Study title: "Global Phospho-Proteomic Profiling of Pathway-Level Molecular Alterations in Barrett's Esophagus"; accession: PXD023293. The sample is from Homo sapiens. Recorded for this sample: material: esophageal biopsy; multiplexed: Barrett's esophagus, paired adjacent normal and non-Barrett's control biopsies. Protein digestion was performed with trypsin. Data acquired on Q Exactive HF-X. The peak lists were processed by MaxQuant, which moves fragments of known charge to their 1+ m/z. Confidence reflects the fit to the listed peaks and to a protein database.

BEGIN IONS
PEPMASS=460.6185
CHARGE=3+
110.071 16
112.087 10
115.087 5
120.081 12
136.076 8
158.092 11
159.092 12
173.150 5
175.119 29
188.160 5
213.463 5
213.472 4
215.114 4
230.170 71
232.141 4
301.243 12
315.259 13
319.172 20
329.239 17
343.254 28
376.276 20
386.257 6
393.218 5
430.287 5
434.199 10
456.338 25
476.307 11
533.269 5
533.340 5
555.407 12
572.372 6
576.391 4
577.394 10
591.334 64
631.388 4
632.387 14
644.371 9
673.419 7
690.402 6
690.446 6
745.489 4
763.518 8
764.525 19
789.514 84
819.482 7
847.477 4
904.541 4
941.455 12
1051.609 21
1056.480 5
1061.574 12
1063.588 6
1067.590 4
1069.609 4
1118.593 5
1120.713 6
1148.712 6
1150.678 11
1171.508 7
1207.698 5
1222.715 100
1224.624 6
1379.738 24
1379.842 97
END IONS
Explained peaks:
ion	m/z
Imm-R-NH3	112.087
Imm-F	120.081
y1-NH3	158.092
y1	175.119
y2-NH3	215.114
intact tag	230.170
y2	232.141
a1	301.243
b1	329.239
y5-H2O++	386.257
b2	476.307
y3-NH3	572.372
b3	591.334
y4-NH3	673.419
b4	690.402
y4	690.446
y5	789.514
y6	904.541
y7	1051.609
a6	1120.713
b6	1148.712
parent	1379.842
Matches:
1. (tmt)-VFDVTK(tmt)GR, 99%
Modified residues: a TMT 6/10/11-plex tag on the N-terminus and a TMT 6/10/11-plex tag on K6; Elemental formula: C57[13C]8H108N14[15N]2O16; Backbone bonds with an ion: 6 of 7; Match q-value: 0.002; Taxon: Homo sapiens